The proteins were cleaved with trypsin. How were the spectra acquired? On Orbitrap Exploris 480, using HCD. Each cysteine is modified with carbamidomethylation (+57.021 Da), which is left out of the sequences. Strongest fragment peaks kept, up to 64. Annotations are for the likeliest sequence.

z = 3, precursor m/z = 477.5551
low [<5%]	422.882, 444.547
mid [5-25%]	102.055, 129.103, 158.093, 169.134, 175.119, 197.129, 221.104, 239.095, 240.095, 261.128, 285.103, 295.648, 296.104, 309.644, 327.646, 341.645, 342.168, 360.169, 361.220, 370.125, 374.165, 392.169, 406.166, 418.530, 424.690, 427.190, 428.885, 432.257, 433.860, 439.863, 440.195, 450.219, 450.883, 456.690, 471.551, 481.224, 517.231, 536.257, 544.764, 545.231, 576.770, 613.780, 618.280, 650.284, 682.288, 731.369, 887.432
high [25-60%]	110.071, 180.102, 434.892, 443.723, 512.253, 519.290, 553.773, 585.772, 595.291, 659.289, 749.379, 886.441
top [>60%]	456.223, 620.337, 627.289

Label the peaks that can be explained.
[(175.119, "y1 +R"), (361.220, "y3 +SV"), (432.257, "y4 +A"), (519.290, "y5 +S"), (620.337, "y6 +T"), (749.379, "y7 +E"), (886.441, "y8 +H"), (443.723, "y8^2"), (512.253, "y9^2 +H"), (585.772, "y10^2 +M[Oxidation]"), (659.289, "y11^2 +M[Oxidation]"), (439.863, "y11^3"), (261.128, "b2 +LM[Oxidation]"), (682.288, "b5 +M[Oxidation]HH"), (341.645, "b5^2"), (406.166, "b6^2 +E"), (456.690, "b7^2 +T"), (158.093, "y1-17"), (731.369, "y7-18"), (553.773, "y10-64^2"), (576.770, "y10-18^2"), (627.289, "y11-64^2"), (650.284, "y11-18^2"), (197.129, "b2-64"), (481.224, "b4-64"), (618.280, "b5-64"), (456.223, "precursor-64^3"), (471.551, "precursor-18^3"), (285.103, "internal M[Oxidation]H"), (102.055, "immonium E"), (110.071, "immonium H"), (440.195, "y11^3+i")]

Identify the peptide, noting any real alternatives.
LM[Oxidation]M[Oxidation]HHETSASVR 99%